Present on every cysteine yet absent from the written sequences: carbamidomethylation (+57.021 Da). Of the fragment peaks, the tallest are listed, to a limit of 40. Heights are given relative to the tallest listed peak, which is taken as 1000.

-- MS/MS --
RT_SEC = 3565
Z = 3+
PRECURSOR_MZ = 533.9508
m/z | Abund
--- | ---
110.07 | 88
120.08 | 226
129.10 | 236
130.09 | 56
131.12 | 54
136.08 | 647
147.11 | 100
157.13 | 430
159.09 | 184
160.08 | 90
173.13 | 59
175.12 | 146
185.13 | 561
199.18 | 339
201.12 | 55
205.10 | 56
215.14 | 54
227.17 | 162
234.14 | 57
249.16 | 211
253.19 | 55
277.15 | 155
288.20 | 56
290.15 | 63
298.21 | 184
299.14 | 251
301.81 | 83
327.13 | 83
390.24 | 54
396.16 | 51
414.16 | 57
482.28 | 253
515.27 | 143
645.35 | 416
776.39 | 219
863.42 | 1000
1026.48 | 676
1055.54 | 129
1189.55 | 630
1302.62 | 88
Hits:
* IAIIYYSMYGHIR (0.99)
Calculated monoisotopic mass: 1598.8279 Da | Precursor mass error: +1.7 ppm | Matched intensity: 79% | Cleavages seen: 10 of 12 | From protein: Flavodoxin-like domain-containing protein (SMACR_00501, A0A8S8ZX84) | Residues: 5-17 | Taxon: Sordaria macrospora | Precursor neutral mass: 1598.831 Da | Order not shown by the fragments: I1-A2, G10-H11
Peaks accounted for: imm(Y) (136.08); a2 (157.13); y1 (175.12); b2 (185.13); internal II-CO (199.18); internal II (227.17); internal IY-CO (249.16); internal IY (277.15); y2 (288.20); b3 (298.21); internal YY-CO (299.14); internal YY (327.13); internal IIY (390.24); internal YYS-H2O (396.16); internal YYS (414.16); y4 (482.28); y5 (645.35); y6 (776.39); y7 (863.42); y8 (1026.48); y9 (1189.55); y10 (1302.62)

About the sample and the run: The sample originates from Sordaria macrospora. The sample: strain: R19027 (wild type); genotype: wild type; genome: PRJNA391581; material: mycelium; time: 7 days; medium: BMM liquid medium; method: trypsin digestion, pH 8. Peptides were produced with trypsin as the protease.